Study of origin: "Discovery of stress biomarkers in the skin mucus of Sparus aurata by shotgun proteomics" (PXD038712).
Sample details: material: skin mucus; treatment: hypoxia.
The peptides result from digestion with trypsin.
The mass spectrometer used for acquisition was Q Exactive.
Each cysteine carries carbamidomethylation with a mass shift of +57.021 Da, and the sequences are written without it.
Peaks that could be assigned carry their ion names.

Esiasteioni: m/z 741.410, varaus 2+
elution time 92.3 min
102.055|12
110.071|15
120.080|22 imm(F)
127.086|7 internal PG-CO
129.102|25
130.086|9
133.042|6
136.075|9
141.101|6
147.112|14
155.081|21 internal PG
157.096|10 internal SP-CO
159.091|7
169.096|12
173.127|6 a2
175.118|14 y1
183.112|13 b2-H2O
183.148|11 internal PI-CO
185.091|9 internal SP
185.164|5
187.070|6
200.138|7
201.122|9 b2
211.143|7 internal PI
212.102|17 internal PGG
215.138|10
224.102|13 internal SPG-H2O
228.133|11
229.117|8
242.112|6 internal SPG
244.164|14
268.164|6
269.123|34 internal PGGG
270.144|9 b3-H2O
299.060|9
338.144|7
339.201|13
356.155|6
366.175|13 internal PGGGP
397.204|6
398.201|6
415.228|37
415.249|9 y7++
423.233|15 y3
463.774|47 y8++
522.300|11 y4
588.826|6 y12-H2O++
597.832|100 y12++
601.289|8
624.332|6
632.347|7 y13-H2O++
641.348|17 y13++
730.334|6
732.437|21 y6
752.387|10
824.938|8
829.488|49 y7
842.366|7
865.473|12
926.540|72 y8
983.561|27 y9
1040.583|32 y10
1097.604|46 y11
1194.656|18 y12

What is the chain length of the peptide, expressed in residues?
Number of residues: 15.

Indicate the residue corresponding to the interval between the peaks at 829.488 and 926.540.
The spacing comes out at 97.052. That corresponds to proline (P), residue mass 97.053.

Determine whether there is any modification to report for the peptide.
No modifications to list.

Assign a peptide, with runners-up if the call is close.
#1 LSSPGGGPPPIVTFR [99%]